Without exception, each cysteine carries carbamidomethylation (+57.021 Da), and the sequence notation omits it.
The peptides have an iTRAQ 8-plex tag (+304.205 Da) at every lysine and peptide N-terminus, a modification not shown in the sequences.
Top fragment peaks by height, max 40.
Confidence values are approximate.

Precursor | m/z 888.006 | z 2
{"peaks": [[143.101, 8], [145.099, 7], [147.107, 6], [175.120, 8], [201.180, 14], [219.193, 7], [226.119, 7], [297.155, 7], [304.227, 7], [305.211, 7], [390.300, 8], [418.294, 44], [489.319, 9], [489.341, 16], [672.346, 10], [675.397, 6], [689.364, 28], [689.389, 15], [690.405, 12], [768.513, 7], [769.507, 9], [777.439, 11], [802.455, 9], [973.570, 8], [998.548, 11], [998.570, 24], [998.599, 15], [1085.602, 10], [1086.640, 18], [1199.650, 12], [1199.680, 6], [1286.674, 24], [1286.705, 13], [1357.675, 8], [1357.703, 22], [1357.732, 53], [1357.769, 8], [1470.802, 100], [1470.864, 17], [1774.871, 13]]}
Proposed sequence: LASNSPVLPQAFAR (99%)
Modifications: only the fixed ones
Theoretical neutral mass: 1774.0044 Da
Matched intensity: 51%
Cleavages seen: 8 of 13
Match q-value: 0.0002
Taxon: Mus musculus
Neutral mass: 1773.997 Da
Residues whose order the peaks leave open: P6-V7, P9-A13
What each peak is: 175.12 = y1 | 226.12 = PQ internal | 297.16 = PQA internal | 305.21 = intact tag | 390.30 = a1 | 418.29 = b1 | 489.34 = b2 | 672.35 = y6-NH3 | 689.36 = y6 | 690.41 = b4 | 777.44 = b5 | 802.46 = y7 | 973.57 = b7 | 998.57 = y9 | 1085.60 = y10 | 1086.64 = b8 | 1199.65 = y11 | 1286.67 = y12 | 1357.73 = y13

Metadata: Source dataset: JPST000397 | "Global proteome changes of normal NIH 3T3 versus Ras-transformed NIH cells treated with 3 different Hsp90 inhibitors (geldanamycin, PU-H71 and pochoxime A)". Biological source: Mus musculus. The digest was prepared with trypsin. Instrument for these spectra: TripleTOF 5600.